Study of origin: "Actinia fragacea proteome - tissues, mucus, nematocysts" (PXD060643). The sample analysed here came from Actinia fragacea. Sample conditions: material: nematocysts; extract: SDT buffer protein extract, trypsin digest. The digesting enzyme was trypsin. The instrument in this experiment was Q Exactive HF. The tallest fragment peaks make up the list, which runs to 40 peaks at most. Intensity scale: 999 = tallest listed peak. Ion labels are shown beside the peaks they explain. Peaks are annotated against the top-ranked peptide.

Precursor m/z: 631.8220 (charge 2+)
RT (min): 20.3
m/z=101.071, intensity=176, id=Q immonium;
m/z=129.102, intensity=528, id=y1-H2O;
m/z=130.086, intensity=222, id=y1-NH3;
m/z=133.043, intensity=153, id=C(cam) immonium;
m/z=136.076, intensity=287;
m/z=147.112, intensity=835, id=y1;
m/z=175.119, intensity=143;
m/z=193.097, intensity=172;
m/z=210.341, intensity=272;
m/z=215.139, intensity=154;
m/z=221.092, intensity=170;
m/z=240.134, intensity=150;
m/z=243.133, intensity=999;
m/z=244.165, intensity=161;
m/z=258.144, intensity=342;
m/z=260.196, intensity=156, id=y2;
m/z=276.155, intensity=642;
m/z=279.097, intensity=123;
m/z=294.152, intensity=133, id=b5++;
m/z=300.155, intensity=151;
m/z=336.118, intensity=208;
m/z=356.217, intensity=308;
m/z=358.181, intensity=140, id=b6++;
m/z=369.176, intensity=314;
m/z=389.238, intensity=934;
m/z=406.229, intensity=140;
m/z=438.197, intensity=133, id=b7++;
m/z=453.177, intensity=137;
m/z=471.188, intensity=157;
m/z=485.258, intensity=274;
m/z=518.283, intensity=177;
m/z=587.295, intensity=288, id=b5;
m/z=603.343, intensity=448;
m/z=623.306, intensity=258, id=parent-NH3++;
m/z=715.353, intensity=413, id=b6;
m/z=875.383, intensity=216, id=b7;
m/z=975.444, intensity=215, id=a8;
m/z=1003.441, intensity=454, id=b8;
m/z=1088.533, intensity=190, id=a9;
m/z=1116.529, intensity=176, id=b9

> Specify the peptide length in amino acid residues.
Number of residues: 10.

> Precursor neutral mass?
The expression (m/z − 1.00728) × 2 evaluates to 1261.629 Da.

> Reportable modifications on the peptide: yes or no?
Yes. Reportable: carbamidomethylation on C7.

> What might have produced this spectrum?
RGEMLQC(cam)QIK
Confidence in the match: 0.98
Lower-ranked matches: none found

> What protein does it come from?
Uncharacterized protein LOC116289387 isoform X1 (LOC116289387, A0A6P8H6X5, Actinia tenebrosa), residues 257 to 266.